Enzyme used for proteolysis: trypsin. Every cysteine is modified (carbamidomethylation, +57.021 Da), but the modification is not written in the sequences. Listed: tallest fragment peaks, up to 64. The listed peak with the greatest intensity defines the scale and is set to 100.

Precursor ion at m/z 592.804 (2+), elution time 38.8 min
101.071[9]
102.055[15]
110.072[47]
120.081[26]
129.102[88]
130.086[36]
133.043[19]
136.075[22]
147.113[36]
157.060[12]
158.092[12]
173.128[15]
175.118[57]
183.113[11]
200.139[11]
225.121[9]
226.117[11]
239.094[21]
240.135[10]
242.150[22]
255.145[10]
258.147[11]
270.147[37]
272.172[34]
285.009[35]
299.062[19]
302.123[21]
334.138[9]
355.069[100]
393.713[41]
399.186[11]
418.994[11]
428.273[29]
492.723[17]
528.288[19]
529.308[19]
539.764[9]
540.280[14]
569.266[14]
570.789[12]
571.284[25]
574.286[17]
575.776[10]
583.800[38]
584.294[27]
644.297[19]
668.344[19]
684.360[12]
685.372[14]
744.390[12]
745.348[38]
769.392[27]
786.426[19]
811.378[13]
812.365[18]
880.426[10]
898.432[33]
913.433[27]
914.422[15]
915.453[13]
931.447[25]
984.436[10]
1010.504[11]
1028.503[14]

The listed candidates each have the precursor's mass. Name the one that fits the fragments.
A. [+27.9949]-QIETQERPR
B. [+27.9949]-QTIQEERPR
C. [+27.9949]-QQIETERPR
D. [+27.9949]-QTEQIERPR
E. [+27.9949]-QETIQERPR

Chosen: A ([+27.9949]-QIETQERPR).

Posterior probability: 90%
Assignments: y1 at 175.12, y6^2+ at 393.71, precursor-H2O^2+ at 583.80, b2 at 270.15, y2 at 272.17, y7-NH3 at 898.43, y3 at 428.27, y6-NH3 at 769.39, b7 at 913.43, precursor-NH3^2+ at 584.29, a2 at 242.15, y5-NH3 at 668.34, y6 at 786.43, imm. E at 102.06, y4-NH3 at 540.28, y5 at 685.37, y7 at 915.45, b1 at 157.06, y1-NH3 at 158.09, b3 at 399.19, y2-NH3 at 255.15, imm. Q at 101.07